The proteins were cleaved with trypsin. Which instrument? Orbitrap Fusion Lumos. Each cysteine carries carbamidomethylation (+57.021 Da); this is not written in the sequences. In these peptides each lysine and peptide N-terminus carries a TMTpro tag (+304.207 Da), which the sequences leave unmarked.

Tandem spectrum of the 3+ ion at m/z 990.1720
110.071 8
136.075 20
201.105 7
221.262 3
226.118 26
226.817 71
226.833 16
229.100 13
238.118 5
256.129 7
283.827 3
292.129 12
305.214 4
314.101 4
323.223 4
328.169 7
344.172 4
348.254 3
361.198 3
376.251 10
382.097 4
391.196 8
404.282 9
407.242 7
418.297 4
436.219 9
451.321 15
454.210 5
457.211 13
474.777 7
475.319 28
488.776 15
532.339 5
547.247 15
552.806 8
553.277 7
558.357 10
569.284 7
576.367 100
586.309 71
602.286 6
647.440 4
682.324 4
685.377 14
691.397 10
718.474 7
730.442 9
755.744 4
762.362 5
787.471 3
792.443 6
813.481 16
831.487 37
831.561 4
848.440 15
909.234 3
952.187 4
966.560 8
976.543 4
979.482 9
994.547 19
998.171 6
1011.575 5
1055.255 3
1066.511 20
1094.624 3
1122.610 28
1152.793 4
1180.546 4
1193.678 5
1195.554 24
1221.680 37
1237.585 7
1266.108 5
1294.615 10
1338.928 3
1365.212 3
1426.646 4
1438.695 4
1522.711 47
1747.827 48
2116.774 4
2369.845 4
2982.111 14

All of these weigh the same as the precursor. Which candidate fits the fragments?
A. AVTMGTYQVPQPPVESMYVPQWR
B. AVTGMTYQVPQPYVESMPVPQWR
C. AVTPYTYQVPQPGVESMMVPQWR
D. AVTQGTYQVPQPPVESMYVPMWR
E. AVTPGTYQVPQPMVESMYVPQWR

E, AVTPGTYQVPQPMVESMYVPQWR. Matches (b and y ions) = 11 for A, 6 for B, 6 for C, 4 for D and 18 for E.

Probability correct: 99%
Peak labels: 576.367 b3; 586.309 y4; 1747.827 y14; 1522.711 y12; 1221.680 b9; 831.487 b6; 1122.610 b8; 475.319 b2; 226.118 int(PQ); 1195.554 y9; 136.075 imm(Y); 1066.511 y8; 994.547 b7; 813.481 b6-H2O; 848.440 y6; 547.247 int(PGTYQ); 685.377 y5; 229.100 int(PM); 457.211 int(PMVE); 292.129 int(YQ); 1294.615 y10; 558.357 b3-H2O; 376.251 b1; 730.442 b5; 979.482 y7; 391.196 int(YQV); 966.560 a7; 553.277 int(PQPMV); 569.284 y4-NH3; 328.169 int(PMV); 256.129 int(TPG); 201.105 int(PM-CO); 1193.678 a9; 238.118 int(TPG-H2O); 454.210 int(PQPM); 305.214 intact tag; 682.324 int(PQPMVE); 344.172 y2-NH3; 976.543 b7-H2O; 348.254 a1; 361.198 y2